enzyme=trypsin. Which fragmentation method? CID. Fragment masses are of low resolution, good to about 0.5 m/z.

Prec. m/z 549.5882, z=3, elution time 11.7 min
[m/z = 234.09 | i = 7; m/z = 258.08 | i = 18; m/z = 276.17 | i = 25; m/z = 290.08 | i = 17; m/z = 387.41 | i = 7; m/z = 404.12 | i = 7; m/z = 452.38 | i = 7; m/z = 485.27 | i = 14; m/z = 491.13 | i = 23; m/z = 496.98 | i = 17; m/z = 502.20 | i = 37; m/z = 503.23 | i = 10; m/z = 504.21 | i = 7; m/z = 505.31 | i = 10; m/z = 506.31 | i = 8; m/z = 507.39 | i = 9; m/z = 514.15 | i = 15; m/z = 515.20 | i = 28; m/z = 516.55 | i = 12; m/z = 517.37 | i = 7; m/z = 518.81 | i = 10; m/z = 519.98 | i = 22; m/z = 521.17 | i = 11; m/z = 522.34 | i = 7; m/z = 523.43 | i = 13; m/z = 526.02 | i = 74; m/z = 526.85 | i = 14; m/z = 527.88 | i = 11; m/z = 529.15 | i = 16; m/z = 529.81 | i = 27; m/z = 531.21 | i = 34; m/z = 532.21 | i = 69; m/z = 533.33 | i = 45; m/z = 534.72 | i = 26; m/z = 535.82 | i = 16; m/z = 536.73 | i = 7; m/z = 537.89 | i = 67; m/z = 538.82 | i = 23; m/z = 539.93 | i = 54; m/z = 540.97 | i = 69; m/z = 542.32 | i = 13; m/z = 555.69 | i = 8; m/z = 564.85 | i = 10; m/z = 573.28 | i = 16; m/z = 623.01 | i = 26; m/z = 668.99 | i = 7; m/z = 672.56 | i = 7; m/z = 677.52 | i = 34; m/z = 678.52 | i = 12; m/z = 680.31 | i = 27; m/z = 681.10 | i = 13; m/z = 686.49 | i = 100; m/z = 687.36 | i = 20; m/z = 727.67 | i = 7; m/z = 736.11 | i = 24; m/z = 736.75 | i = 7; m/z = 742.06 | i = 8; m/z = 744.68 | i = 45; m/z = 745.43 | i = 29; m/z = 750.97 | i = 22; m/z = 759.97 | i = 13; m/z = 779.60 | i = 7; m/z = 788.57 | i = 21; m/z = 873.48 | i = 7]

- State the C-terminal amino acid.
  K = lysine.

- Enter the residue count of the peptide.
  Number of residues: 15.

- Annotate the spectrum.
  y2 at 276.17, y4 at 502.20, y5 at 573.28, y6 at 687.36, y8 at 873.48, y11^2+ at 623.01, y12^2+ at 680.31, y13^2+ at 744.68, y14^2+ at 788.57, y14^3+ at 526.02, b5 at 531.21, b8^2+ at 452.38, b10^2+ at 537.89, b13^2+ at 686.49, b14^2+ at 750.97, y4-NH3 at 485.27, b13-H2O^2+ at 677.52, y4 isotope at 503.23

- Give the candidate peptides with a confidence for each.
  1. ASEDKKDEGNAPEEK (confident)